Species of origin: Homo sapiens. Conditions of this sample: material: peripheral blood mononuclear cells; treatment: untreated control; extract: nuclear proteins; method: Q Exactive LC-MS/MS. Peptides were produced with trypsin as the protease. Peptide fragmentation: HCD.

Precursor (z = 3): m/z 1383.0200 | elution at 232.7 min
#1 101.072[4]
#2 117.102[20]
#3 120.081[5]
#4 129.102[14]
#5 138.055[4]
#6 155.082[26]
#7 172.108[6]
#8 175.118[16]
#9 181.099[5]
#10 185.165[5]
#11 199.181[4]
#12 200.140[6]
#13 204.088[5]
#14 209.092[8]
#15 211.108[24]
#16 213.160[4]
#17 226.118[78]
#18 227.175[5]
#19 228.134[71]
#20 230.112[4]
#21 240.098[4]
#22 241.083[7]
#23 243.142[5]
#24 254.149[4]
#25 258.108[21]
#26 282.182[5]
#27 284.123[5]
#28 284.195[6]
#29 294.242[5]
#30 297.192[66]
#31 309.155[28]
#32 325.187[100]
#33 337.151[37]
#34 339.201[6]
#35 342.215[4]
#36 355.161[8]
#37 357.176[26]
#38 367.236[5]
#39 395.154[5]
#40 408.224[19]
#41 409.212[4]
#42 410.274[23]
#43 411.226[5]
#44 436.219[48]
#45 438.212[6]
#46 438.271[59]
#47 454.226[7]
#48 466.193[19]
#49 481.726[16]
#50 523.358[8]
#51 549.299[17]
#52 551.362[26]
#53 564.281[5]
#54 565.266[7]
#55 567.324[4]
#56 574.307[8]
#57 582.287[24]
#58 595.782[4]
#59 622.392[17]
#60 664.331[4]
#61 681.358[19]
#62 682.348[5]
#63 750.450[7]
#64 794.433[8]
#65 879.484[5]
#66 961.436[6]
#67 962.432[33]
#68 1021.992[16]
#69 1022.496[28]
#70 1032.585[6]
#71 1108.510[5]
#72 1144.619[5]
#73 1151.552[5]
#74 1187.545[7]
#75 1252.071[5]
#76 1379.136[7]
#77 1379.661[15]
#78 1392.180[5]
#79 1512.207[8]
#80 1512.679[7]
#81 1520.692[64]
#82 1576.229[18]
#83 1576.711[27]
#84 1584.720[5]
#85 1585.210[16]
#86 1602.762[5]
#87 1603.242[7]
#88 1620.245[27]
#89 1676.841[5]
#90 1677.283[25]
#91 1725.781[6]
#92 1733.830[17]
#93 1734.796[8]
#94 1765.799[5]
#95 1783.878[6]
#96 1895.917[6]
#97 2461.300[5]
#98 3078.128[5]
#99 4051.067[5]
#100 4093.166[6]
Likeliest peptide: VQEPGAVLLAQPGEALAEASGDFISTQ[+0.9840]YILDC[+57.0215]VERNER - 80%; alternatively VQEPGAVLLAQPGEALAEASGDFISTQYILDC[+57.0215]VERNER picked at isotope +1 - 5%
Peaks accounted for for the leading candidate: 101.072 = Q immonium, 120.081 = F immonium, 175.118 = y1, 200.140 = a2, 211.108 = b2-NH3, 226.118 = internal PGA, 228.134 = b2, 240.098 = internal GEA-H2O, 258.108 = internal GEA, 284.123 = internal EPG, 284.195 = internal AVL, 325.187 = internal PGAV, 337.151 = internal QEP-H2O, 355.161 = internal QEP, 357.176 = b3, 436.219 = b4-H2O, 438.271 = internal PGAVL, 454.226 = b4, 481.726 = y7^2, 564.281 = b6-H2O, 565.266 = b6-NH3, 574.307 = y4, 582.287 = b6, 595.782 = y9^2, 664.331 = b7-NH3, 681.358 = b7, 794.433 = b8, 962.432 = y7, 1022.496 = y16^2, 1108.510 = y18^2, 1187.545 = y20^2, 1252.071 = y21^2, 1379.661 = y24^2, 1512.207 = y27-H2O^2, 1512.679 = y27-NH3^2, 1576.229 = y28-H2O^2, 1576.711 = y28-NH3^2, 1585.210 = y28^2, 1677.283 = y30^2, 1733.830 = y31^2, 1765.799 = y14-H2O, 1895.917 = y35^2